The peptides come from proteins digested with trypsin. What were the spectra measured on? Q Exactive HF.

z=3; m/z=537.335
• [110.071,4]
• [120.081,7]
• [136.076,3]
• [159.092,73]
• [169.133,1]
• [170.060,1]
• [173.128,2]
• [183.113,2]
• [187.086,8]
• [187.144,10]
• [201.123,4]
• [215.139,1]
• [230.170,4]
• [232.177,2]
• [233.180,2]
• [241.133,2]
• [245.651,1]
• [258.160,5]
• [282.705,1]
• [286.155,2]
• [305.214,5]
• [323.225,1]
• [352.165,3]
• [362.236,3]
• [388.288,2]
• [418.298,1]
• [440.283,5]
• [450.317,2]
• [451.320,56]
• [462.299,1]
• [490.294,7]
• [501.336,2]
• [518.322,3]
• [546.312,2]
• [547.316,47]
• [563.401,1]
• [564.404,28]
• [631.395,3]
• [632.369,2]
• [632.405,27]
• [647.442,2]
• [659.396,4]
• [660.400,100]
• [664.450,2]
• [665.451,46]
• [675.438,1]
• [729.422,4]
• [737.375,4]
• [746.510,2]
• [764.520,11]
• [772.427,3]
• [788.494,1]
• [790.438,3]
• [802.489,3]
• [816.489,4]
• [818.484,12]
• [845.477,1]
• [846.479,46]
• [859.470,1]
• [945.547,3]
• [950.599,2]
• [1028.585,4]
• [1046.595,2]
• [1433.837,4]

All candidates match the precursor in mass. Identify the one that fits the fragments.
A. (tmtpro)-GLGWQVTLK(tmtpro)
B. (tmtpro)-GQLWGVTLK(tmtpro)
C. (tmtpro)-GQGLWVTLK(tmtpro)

C ((tmtpro)-GQGLWVTLK(tmtpro)). b and y ions with a match: 9 for A, 10 for B and 13 for C.

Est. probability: 99%
Peaks accounted for: y1 (451.32), y2 (564.40), y2^2+ (282.71), y3 (665.45), y4 (764.52), y5 (950.60), b1 (362.24), b2 (490.29), b3 (547.32), b4 (660.40), b5 (846.48), b6 (945.55), b7 (1046.60), y3-H2O (647.44), y4-H2O (746.51), b7-H2O (1028.59), a2 (462.30), a4 (632.41), a5 (818.48), int VT-CO (173.13), int VT-H2O (183.11), int TL-CO (187.14), int VT (201.12), int TL (215.14), int WV-CO (258.16), int WV (286.16), immonium W (159.09), tag ion (305.21)